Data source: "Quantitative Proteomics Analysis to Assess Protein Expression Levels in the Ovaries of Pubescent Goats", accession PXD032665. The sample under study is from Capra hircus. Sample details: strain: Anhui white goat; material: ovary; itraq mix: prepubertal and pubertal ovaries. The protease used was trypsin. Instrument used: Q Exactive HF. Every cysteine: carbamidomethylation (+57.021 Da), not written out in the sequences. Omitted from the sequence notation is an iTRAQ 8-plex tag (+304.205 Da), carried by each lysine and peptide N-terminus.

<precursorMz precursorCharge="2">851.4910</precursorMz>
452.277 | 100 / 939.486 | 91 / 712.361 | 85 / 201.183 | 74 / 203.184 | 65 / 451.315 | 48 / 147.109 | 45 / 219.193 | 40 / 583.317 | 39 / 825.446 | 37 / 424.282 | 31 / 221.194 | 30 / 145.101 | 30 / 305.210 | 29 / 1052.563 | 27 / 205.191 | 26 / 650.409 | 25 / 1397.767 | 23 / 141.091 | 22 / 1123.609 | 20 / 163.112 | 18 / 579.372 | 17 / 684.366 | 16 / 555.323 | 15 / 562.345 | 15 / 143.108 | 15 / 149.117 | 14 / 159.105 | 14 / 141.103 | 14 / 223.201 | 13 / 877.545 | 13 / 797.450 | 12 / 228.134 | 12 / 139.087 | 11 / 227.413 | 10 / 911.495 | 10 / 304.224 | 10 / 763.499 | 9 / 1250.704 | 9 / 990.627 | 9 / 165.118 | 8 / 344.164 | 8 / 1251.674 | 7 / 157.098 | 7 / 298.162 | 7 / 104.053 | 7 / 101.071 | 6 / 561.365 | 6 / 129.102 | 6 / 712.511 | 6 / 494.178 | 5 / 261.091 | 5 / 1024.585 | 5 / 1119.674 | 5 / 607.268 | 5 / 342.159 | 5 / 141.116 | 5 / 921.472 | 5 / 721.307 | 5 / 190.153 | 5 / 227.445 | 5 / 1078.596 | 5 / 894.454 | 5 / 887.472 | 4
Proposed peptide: FMELNLAQK (99%)
Chemical formula: C63[13C]14H128N18[15N]2O20S
Calculated mass: 1700.9745 Da
Share of listed intensity explained: 55%
Taxon: Capra hircus
Annotation: 451.315 [y1] | 579.372 [y2] | 650.409 [y3] | 763.499 [y4] | 877.545 [y5] | 990.627 [y6] | 1119.674 [y7] | 1250.704 [y8] | 452.277 [b1] | 583.317 [b2] | 712.361 [b3] | 825.446 [b4] | 939.486 [b5] | 1052.563 [b6] | 1123.609 [b7] | 1251.674 [b8] | 561.365 [y2-18] | 562.345 [y2-17] | 921.472 [b5-18] | 424.282 [a1] | 555.323 [a2] | 684.366 [a3] | 797.450 [a4] | 911.495 [a5] | 228.134 [LN internal] | 261.091 [ME internal] | 101.071 [immonium Q] | 104.053 [immonium M] | 305.210 [tag ion]